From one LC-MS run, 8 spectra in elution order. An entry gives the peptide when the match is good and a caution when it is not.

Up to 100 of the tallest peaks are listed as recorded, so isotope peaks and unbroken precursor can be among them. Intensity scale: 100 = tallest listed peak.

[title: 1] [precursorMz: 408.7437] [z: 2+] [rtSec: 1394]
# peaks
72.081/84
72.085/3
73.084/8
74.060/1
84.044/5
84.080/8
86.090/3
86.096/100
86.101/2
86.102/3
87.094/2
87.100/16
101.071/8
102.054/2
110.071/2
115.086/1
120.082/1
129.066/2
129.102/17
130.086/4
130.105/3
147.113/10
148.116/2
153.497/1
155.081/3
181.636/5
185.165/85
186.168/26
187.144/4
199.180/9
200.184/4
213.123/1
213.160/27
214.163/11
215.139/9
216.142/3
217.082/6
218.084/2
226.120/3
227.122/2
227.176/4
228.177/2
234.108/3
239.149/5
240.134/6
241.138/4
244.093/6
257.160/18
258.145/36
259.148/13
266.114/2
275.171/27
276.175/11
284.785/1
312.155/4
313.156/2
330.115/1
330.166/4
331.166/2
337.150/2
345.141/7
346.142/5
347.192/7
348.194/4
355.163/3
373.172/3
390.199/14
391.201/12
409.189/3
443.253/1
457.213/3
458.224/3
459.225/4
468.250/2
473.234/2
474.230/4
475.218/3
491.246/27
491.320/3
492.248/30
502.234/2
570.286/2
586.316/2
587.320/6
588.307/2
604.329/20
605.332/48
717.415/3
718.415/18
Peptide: VLITDQK
Estimated probability: 0.95
PTMs: none
Chemical formula: C36H65N9O12
Precursor error: -3.0 ppm
Assignments: 147.11: y1+ | 275.17: y2+ | 390.20: y3+ | 491.25: y4+ | 604.33: y5+ | 717.42: y6+ | 213.16: b2+ | 129.10: y1-H2O+ | 130.09: y1-NH3+ | 257.16: y2-H2O+ | 258.15: y2-NH3+ | 373.17: y3-NH3+ | 473.23: y4-H2O+ | 586.32: y5-H2O+ | 185.17: a2+ | 187.14: int. IT-CO | 199.18: int. LI-CO | 215.14: int. IT | 217.08: int. TD | 227.18: int. LI | 244.09: int. DQ | 312.16: int. ITD-H2O | 330.17: int. ITD | 345.14: int. TDQ | 458.22: int. ITDQ | 72.08: imm(V) | 74.06: imm(T) | 84.04: imm(Q-NH3) | 84.08: imm(K-NH3) | 86.10: imm(L/I) | 101.07: imm(Q) | 73.08: imm(V) M+1 | 130.11: y1-H2O+ M+1 | 148.12: y1+ M+1 | 186.17: a2+ M+1 | 216.14: int. IT M+1 | 218.08: int. TD M+1 | 259.15: y2-NH3+ M+1 | 276.18: y2+ M+1 | 331.17: int. ITD M+1

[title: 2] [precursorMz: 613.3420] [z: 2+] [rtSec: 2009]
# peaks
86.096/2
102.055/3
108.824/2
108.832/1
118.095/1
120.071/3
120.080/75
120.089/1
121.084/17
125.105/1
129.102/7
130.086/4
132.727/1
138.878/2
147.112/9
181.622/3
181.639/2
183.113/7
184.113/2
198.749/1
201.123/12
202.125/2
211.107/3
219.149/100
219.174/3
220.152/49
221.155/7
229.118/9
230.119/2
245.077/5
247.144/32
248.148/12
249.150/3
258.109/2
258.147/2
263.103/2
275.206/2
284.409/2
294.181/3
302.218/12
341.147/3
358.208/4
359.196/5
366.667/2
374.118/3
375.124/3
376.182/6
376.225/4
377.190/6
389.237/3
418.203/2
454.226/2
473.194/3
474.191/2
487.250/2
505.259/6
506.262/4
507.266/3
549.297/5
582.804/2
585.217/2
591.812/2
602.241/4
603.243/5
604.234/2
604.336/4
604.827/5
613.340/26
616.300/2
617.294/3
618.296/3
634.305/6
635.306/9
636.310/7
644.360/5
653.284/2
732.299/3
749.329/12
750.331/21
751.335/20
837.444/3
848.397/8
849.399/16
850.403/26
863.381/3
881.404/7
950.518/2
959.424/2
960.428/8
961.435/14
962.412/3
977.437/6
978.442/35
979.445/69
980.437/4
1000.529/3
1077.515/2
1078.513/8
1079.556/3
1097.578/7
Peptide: KPENLPSALEK
Estimated probability: 0.60
Assignments: 147.11: y1+ | 389.24: y3+ | 644.36: y6+ | 1000.53: y9+ | 1097.58: y10+ | 549.30: y10++ | 837.44: b8+ | 950.52: b9+ | 1079.56: b10+ | 129.10: y1-H2O+ | 130.09: y1-NH3+ | 258.15: y2-H2O+ | 604.34: parent-H2O++ | 604.83: parent-NH3++ | 613.34: parent++ | 86.10: imm(L/I) | 102.06: imm(E)
Likely co-fragmented peptide: FVEVDEEQTK/2 at m/z 612.29, with 247.14: b2+ | 376.18: b3+ | 505.26: y4+ | 634.31: y5+ | 749.33: y6+ | 848.40: y7+ | 977.44: y8+

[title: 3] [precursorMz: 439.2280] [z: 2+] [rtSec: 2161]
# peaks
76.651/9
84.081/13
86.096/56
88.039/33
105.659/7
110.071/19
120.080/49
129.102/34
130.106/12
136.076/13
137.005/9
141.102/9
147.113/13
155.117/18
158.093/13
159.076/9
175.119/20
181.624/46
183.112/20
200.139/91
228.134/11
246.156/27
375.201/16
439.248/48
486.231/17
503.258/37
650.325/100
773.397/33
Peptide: NLFQEAR
Estimated probability: 0.90
PTMs: none
Chemical formula: C38H60N12O12
Precursor error: -4.5 ppm
Assignments: 175.12: y1+ | 246.16: y2+ | 650.33: y5+ | 228.13: b2+ | 375.20: b3+ | 503.26: b4+ | 158.09: y1-NH3+ | 486.23: b4-NH3+ | 200.14: a2+ | 86.10: imm(L/I) | 120.08: imm(F)

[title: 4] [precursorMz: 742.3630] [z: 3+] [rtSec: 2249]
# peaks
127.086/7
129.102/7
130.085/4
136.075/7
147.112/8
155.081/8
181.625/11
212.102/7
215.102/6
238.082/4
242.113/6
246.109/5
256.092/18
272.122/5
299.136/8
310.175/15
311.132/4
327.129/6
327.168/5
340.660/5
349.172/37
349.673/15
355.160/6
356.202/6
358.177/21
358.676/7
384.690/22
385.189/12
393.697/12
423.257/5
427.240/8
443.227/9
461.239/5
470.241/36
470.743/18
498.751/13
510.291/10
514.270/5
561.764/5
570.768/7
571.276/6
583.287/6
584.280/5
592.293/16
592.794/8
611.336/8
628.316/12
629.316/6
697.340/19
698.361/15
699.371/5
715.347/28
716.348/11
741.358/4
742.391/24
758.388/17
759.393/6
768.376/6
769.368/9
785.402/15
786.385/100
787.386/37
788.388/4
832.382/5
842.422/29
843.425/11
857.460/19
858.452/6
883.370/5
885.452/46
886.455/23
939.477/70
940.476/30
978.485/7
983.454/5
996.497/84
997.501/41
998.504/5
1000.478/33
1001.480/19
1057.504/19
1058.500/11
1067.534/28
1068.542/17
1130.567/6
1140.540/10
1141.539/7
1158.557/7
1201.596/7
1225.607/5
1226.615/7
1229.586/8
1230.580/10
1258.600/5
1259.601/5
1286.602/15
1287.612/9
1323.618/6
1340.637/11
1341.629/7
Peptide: unassigned

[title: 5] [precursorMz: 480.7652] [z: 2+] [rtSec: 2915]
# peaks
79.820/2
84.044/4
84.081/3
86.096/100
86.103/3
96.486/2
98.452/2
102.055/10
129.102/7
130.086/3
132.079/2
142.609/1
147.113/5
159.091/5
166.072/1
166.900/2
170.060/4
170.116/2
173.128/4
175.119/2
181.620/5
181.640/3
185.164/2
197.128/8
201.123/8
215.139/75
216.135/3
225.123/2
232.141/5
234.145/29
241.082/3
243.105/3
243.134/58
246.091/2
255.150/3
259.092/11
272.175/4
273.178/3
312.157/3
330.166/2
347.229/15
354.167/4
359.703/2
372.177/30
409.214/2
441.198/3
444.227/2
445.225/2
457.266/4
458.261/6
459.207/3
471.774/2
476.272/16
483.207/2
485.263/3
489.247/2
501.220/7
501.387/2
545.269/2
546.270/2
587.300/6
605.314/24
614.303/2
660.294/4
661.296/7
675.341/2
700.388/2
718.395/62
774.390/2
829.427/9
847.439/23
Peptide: LEIEEISK
Estimated probability: 0.85
Not ruled out: LEIEELSK 0.15
I/L variants: identical fragment masses.
PTMs: none
Chemical formula: C42H73N9O16
Precursor error: -1.7 ppm
Assignments for the leading candidate: 147.11: y1+ | 234.15: y2+ | 347.23: y3+ | 476.27: y4+ | 605.31: y5+ | 718.40: y6+ | 359.70: y6++ | 847.44: y7+ | 243.13: b2+ | 485.26: b4+ | 614.30: b5+ | 129.10: y1-H2O+ | 130.09: y1-NH3+ | 216.14: y2-H2O+ | 458.26: y4-H2O+ | 587.30: y5-H2O+ | 700.39: y6-H2O+ | 829.43: y7-H2O+ | 225.12: b2-H2O+ | 215.14: a2+ | 457.27: a4+ | 173.13: int. IS-CO | 201.12: int. IS | 241.08: int. EE-H2O | 259.09: int. EE | 312.16: int. EIS-H2O | 330.17: int. EIS | 354.17: int. EIE-H2O | 372.18: int. EIE | 459.21: int. EEIS | 501.22: int. EIEE | 84.04: imm(E-H2O) | 84.08: imm(K-NH3) | 86.10: imm(L/I) | 102.06: imm(E)

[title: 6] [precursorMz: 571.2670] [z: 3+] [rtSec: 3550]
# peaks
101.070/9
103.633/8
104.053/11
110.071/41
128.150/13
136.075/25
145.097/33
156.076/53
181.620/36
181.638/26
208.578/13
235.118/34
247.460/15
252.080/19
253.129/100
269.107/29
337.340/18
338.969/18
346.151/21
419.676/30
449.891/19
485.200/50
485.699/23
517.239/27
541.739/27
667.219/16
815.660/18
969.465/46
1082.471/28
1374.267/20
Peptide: unassigned

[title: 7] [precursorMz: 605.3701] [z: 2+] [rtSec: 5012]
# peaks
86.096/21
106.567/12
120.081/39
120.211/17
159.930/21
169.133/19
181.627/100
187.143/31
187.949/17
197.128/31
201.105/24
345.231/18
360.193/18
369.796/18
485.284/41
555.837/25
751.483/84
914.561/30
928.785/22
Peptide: VPVYPIGPIVR
Estimated probability: 0.90
PTMs: none
Chemical formula: C59H96N14O13
Precursor error: -2.1 ppm
Assignments: 751.48: y7+ | 914.56: y8+ | 555.84: y10++ | 197.13: b2+ | 169.13: a2+ | 360.19: int. PVY | 86.10: imm(L/I)

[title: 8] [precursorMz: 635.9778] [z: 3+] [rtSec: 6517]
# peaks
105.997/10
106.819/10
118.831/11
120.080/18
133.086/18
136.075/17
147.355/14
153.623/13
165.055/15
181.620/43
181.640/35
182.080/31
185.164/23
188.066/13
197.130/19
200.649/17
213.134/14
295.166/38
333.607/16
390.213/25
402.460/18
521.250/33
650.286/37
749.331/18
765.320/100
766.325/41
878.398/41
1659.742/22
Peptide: QLLNSLTEEIDEMSQR
Estimated probability: 0.90
PTMs: none
Chemical formula: C78H132N22O31S
Precursor error: -1.8 ppm
Assignments: 390.21: y3+ | 521.25: y4+ | 650.29: y5+ | 765.32: y6+ | 878.40: y7+ | 766.33: y6+ M+1

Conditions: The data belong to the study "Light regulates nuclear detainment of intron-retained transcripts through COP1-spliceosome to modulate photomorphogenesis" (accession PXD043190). Sample organism: Arabidopsis thaliana. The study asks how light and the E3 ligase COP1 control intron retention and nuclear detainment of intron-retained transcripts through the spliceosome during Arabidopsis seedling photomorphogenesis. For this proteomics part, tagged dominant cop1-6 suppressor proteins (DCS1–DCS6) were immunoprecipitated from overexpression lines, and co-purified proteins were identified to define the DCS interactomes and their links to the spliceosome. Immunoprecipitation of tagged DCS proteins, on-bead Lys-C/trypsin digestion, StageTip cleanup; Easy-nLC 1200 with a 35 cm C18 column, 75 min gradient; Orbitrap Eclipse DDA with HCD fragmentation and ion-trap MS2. Sample conditions: genotype: DCS2 overexpression (YFP tag); treatment: immunoprecipitation bait DCS2 (YFP tag). Digested with trypsin. Fragmentation | HCD.